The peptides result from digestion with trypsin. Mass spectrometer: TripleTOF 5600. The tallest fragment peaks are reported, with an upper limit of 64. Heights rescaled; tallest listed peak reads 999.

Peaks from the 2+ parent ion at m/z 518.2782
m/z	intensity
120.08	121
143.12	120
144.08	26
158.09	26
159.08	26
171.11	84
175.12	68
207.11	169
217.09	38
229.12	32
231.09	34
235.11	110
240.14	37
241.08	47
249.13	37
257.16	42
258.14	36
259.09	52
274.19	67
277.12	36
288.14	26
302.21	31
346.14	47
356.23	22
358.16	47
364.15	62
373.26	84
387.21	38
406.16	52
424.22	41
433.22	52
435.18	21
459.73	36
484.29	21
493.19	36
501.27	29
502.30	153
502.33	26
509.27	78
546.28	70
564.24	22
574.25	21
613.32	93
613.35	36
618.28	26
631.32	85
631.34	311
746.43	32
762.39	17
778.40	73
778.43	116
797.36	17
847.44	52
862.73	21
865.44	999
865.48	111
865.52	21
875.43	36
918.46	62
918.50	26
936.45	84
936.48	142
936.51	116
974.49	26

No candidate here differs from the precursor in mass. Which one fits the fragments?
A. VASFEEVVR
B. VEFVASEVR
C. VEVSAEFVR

A

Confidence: 99%
Matched peaks:
immonium F 120.08
a2 143.12
y1-17 158.09
b2 171.11
y1 175.12
int. SF-28 207.11
int. EV 229.12
int. SF 235.11
b3-18 240.14
y2-17 257.16
b3 258.14
y2 274.19
y3-17 356.23
int. EEV 358.16
y3 373.26
b4-18 387.21
int. FEE 406.16
y7-18^2+ 424.22
y7^2+ 433.22
y8-18^2+ 459.73
y4-18 484.29
y4 502.30
precursor-18^2+ 509.27
y5-18 613.32
y5 631.34
y6 778.40
y7-18 847.44
y7 865.44
y8-18 918.46
y8 936.48